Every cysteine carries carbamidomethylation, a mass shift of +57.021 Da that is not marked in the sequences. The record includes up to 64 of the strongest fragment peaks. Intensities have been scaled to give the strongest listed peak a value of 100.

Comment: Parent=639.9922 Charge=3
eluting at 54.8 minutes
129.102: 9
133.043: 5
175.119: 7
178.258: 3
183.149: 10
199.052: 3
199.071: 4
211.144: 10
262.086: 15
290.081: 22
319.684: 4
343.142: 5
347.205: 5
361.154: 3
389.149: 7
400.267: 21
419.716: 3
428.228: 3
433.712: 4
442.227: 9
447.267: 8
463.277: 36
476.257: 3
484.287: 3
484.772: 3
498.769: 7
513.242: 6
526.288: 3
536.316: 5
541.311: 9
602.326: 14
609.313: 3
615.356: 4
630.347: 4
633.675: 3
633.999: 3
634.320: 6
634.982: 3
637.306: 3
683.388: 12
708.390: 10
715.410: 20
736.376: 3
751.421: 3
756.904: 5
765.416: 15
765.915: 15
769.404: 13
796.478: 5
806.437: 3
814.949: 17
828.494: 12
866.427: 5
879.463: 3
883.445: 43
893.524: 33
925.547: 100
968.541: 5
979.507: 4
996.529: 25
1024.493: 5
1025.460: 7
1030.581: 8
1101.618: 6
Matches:
#1 CEVNGEKAHPLFTFLR (prob. 0.99)
Modified residues: only the fixed ones
Molecular formula: C86H132N24O24S
Calculated monoisotopic mass: 1916.9567 Da
Error: -1.0 ppm
Intensity explained: 34%
Cleavages seen: 12 of 15
Observed mass: 1916.955 Da
Peak assignments:
mz,ion
133.043,a1
175.119,y1
262.086,a2
290.081,b2
361.154,a3
389.149,b3
447.267,y7^2+
536.316,y4
615.356,y10^2+
633.999,precursor-H2O^3+
634.320,precursor-NH3^3+
683.388,y5
708.390,y12^2+
756.904,y13-NH3^2+
765.416,y13^2+
765.915,y13^2+ isotope
796.478,y6
806.437,y14-NH3^2+
814.949,y14^2+
879.463,y15^2+
893.524,y7
1025.460,b9
1030.581,y8
1101.618,y9

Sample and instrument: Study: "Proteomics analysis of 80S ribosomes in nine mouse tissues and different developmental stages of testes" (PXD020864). The biological source of the sample is Mus musculus. 80S monosomes isolated; proteins extracted in urea buffer, trypsin digested, desalted on tC18 Sep-Pak; nanoLC (Easy-nLC 1200, PepMap C18 trap and 25 cm analytical column) coupled to Orbitrap Fusion Lumos. Recorded for this sample: material: liver; time: adult; extract: 80S ribosome (monosome) proteins. Protein digestion was performed with trypsin. Fragment spectra were generated by HCD and measured on Orbitrap Fusion Lumos.